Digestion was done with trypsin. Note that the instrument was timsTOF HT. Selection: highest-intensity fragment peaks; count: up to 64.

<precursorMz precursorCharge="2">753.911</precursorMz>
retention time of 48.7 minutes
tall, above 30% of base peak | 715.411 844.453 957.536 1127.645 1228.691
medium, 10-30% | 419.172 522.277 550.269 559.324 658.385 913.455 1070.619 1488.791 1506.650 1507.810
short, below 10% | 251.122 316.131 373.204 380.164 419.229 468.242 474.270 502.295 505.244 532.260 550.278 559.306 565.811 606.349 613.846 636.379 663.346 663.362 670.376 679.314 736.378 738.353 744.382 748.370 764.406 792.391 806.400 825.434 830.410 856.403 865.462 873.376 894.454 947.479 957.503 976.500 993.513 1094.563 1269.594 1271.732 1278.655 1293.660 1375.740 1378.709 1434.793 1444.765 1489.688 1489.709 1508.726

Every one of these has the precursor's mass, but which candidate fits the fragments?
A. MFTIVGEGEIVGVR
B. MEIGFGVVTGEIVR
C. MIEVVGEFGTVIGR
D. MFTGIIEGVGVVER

The answer is D, MFTGIIEGVGVVER. b and y ions matched in the spectrum: 4 for A, 1 for B, 2 for C and 14 for D.

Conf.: firm, 99%
Ion assignments: [(957.536, "y9"), (844.453, "y8"), (715.411, "y7"), (1228.691, "y12"), (1127.645, "y11"), (559.324, "y5"), (522.277, "a5"), (550.269, "b5"), (419.172, "b4-H2O"), (1070.619, "y10"), (658.385, "y6"), (532.260, "b5-H2O"), (380.164, "b3"), (663.346, "b6"), (792.391, "b7"), (419.229, "FTGI internal"), (502.295, "y4"), (1375.740, "y13"), (251.122, "a2"), (764.406, "a7")]